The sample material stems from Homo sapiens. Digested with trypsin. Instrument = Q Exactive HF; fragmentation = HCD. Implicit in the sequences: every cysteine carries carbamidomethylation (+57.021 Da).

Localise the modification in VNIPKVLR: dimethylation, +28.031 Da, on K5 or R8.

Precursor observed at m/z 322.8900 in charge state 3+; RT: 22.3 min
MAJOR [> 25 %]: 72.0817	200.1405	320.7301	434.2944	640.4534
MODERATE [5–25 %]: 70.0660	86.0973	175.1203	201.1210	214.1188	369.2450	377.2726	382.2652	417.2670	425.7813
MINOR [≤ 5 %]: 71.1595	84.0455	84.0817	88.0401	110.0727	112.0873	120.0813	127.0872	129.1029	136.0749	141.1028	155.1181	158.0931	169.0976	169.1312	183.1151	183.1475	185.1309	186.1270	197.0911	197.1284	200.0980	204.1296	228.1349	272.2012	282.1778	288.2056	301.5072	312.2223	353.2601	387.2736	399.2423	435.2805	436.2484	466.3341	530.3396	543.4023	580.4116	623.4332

Compatible with y1 at 175.1203, y2 at 288.2056 and y3 at 387.2736: K5. Not compatible: R8. With the modification at K5, the peptide reads VNIPK[Dimethyl]VLR.

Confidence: 0.90
Assigned peaks: 70.0660 [P immonium], 72.0817 [V immonium], 86.0973 [L/I immonium], 112.0873 [R-NH3 immonium], 158.0931 [y1-NH3], 175.1203 [y1], 186.1270 [a2], 197.0911 [b2-NH3], 200.1405 [internal-NI-CO], 214.1188 [b2], 228.1349 [internal-NI], 272.2012 [y4++], 288.2056 [y2], 320.7301 [y5++], 377.2726 [y6++], 387.2736 [y3], 425.7813 [y7-NH3++], 434.2944 [y7++], 543.4023 [y4], 623.4332 [y5-NH3], 640.4534 [y5]